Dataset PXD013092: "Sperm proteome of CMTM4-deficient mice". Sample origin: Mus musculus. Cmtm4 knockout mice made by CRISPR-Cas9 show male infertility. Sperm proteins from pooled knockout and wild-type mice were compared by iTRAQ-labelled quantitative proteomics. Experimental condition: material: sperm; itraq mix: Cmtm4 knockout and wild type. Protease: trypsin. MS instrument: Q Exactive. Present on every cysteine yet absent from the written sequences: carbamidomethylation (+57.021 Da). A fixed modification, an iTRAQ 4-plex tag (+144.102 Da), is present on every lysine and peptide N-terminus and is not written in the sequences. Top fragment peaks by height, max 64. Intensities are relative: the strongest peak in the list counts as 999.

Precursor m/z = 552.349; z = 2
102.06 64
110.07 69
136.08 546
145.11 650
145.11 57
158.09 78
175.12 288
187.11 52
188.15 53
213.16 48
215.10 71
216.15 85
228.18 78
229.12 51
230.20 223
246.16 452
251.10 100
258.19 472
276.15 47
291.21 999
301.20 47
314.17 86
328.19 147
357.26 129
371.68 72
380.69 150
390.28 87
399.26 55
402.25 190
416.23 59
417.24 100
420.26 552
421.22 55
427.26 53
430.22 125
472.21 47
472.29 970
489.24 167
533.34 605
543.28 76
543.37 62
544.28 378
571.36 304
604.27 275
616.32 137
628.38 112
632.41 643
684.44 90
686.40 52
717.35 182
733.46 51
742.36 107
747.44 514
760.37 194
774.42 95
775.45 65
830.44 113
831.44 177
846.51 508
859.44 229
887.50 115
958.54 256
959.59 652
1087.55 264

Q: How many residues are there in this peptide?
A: It contains 7 residues.

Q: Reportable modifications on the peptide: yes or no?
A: No, none.

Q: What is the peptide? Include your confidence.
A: LVDVLEK (almost certain, 98%)

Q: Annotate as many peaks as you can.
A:
- 102.06: immonium E
- 145.11: intact tag
- 187.11: internal VD-CO
- 213.16: internal VL
- 215.10: internal VD
- 230.20: a1
- 258.19: b1
- 291.21: y1
- 314.17: internal VDV
- 328.19: internal DVL
- 357.26: b2
- 402.25: y2-H2O
- 420.26: y2
- 427.26: internal VDVL
- 472.29: b3
- 533.34: y3
- 571.36: b4
- 632.41: y4
- 684.44: b5
- 747.44: y5
- 846.51: y6

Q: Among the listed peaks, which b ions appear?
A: b1, b2, b3, b4 and b5.

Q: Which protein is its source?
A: Beta-1,4 N-acetylgalactosaminyltransferase 1 (B4galnt1, Q09200), residues 370 to 376; the same sequence is also encoded elsewhere (other genes: 2).

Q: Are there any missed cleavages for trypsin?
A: Missed sites: 0.